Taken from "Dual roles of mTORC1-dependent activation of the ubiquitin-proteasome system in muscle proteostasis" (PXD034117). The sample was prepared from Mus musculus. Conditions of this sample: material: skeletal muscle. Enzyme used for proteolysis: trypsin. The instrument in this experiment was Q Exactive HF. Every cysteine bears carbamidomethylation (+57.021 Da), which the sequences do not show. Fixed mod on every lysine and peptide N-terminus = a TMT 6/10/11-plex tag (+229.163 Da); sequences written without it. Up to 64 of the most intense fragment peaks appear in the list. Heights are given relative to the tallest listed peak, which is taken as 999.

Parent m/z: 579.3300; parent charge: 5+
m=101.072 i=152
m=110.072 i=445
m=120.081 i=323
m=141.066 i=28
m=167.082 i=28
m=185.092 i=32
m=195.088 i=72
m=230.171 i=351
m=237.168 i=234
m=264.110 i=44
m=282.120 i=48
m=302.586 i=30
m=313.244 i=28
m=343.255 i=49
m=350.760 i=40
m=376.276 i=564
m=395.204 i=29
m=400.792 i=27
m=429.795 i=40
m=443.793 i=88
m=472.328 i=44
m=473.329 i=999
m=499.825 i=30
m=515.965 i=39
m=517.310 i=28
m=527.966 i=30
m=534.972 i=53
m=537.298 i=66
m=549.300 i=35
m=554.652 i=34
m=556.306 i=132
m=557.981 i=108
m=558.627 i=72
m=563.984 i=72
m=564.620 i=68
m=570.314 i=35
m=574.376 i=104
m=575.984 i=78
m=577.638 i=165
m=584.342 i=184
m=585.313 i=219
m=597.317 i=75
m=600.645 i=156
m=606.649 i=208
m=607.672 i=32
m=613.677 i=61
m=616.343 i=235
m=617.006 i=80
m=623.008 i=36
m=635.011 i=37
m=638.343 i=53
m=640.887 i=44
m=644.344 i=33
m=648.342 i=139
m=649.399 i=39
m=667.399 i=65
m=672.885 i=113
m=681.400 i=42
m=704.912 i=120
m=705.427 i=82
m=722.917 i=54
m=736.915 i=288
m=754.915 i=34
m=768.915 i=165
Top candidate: LKGEM(+15.99)M(+15.99)DLQHGSLFLQTPK (prob. 90%)
PTMs: oxidation on M5 and oxidation on M6; Formula: C120[13C]12H217N28[15N]3O36S2; Share of listed intensity explained: 59%; Bond coverage: 13 of 18; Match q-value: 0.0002; Neutral mass: 2891.614 Da
Peaks accounted for: 376.276 y1+, 473.329 y2+, 237.168 y2++, 574.376 y3+, 343.255 b1+, 350.760 b2++, 443.793 b4++, 517.310 b5++, 648.342 b7++, 768.915 b9++, 558.627 b10+++, 577.638 b11+++, 606.649 b12+++, 644.344 b13+++, 195.088 int HG, 264.110 int HGS-H2O, 282.120 int HGS, 395.204 int HGSL, 101.072 imm(Q), 110.072 imm(H), 120.081 imm(F), 230.171 intact tag